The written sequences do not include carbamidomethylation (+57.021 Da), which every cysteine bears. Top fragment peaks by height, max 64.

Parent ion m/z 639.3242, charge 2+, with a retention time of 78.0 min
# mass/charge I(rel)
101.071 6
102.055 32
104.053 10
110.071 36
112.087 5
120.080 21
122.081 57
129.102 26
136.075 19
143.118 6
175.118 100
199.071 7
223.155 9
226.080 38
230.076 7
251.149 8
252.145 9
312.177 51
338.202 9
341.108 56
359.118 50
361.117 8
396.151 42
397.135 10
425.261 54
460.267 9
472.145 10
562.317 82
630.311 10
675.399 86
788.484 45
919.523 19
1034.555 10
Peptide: ENDMLLHLHR
Conf.: 0.99
Modified residues: none; Theoretical neutral mass: 1276.6346 Da; Precursor error: -0.6 ppm; Explained intensity: 79%; Bond coverage: 8 of 9; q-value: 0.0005; Observed mass: 1276.634 Da; Residues whose order the peaks leave open: E1-N2
Ions assigned: {"175.118": "y1", "675.399": "y5", "562.317": "y4", "341.108": "b3-H2O", "425.261": "y3", "312.177": "y2", "359.118": "b3", "788.484": "y6", "226.080": "b2-H2O", "110.071": "imm. H", "102.055": "a1", "919.523": "y7", "630.311": "precursor-H2O^2", "1034.555": "y8", "104.053": "imm. M", "472.145": "b4-H2O", "223.155": "LH-CO internal", "338.202": "y5^2", "460.267": "y7^2", "361.117": "NDM internal", "251.149": "LH internal", "230.076": "ND internal", "112.087": "imm. R-NH3"}

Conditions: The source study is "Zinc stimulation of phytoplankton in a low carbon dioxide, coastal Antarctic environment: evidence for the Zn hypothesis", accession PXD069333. Sample details: organism: marine phytoplankton community (marine metagenome); material: seawater particulate biomass on GFF filter; setting: coastal Antarctic surface ocean, shipboard incubation; treatment: iron + zinc. Digest: trypsin. MS/MS acquired on Orbitrap Fusion.